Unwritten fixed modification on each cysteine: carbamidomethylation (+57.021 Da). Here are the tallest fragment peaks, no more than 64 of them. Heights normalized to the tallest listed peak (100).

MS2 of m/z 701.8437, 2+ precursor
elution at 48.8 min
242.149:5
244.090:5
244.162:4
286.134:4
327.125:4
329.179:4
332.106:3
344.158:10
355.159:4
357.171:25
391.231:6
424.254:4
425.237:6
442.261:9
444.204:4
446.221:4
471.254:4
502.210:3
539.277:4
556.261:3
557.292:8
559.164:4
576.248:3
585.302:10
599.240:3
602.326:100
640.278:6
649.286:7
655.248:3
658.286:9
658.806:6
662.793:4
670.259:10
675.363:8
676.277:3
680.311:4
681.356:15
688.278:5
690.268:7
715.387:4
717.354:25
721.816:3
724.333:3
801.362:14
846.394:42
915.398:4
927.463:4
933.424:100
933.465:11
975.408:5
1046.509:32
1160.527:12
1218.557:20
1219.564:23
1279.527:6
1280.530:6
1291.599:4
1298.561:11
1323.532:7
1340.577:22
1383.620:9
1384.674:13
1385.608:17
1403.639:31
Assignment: LAGDLSEDPNFPK [0.99]
PTMs: none; Formula: C62H95N15O22; Theoretical neutral mass: 1401.6776 Da; Share of listed intensity explained: 57%; Bonds covered: 9 of 12; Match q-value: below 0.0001; Neutral mass: 1401.673 Da; Order not shown by the fragments: L1-A2, P9-N10, P12-K13
Annotation:
- 244.162: y2
- 391.231: y3
- 602.326: y5
- 717.354: y6
- 846.394: y7
- 933.424: y8
- 1046.509: y9
- 1218.557: y11
- 242.149: b3
- 357.171: b4
- 557.292: b6
- 801.362: b8
- 585.302: y5-NH3
- 539.277: b6-H2O
- 329.179: a4
- 244.090: internal AGD
- 332.106: internal SED
- 1219.564: y11 13C

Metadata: The protease here was trypsin. Acquired on timsTOF Pro.